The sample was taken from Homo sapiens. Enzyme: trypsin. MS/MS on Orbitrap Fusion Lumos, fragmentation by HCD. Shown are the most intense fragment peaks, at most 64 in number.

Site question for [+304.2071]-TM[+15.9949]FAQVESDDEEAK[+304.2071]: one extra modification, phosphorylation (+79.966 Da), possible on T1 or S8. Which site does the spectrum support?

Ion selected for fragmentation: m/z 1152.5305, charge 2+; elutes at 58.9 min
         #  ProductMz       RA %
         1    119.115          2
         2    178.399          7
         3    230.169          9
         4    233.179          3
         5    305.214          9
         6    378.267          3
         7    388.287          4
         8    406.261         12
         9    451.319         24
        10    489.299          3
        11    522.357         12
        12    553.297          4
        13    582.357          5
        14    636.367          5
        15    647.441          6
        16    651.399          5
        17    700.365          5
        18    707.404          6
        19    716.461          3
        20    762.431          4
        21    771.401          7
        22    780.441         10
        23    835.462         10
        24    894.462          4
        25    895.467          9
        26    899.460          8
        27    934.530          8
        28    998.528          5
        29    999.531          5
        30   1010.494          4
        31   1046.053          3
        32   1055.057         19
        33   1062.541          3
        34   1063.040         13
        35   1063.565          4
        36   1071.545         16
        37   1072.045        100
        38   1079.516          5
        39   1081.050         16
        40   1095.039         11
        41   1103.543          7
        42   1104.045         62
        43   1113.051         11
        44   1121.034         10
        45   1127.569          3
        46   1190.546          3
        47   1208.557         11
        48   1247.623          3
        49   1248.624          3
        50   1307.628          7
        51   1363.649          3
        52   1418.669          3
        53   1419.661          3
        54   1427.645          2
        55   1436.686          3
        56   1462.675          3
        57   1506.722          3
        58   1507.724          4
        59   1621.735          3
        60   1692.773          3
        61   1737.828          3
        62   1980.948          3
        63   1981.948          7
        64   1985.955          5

A fit to b1 at 406.261, b4 at 771.401 and b5 at 899.460 is obtained with S8 and not with T1. S8 is the modified position, so the peptide reads [+304.2071]-TM[+15.9949]FAQVES[+79.9663]DDEEAK[+304.2071].

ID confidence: very strong
Ion assignments:
| m/z | ion |
|---|---|
| 305.214 | whole tag |
| 378.267 | a1 |
| 406.261 | b1 |
| 451.319 | y1 |
| 489.299 | b2-CH4SO |
| 522.357 | y2 |
| 553.297 | b2 |
| 636.367 | b3-CH4SO |
| 651.399 | y3 |
| 700.365 | b3 |
| 707.404 | b4-CH4SO |
| 762.431 | y4-H2O |
| 771.401 | b4 |
| 780.441 | y4 |
| 835.462 | b5-CH4SO |
| 895.467 | y5 |
| 899.460 | b5 |
| 934.530 | b6-CH4SO |
| 998.528 | b6 |
| 999.531 | b6+i |
| 1010.494 | y6 |
| 1079.516 | y7-H3PO4 |
| 1103.543 | p-H3PO4²⁺ |
| 1127.569 | b7 |
| 1208.557 | y8-H3PO4 |
| 1307.628 | y9-H3PO4 |
| 1506.722 | y11-H3PO4 |
| 1507.724 | y11-H3PO4+i |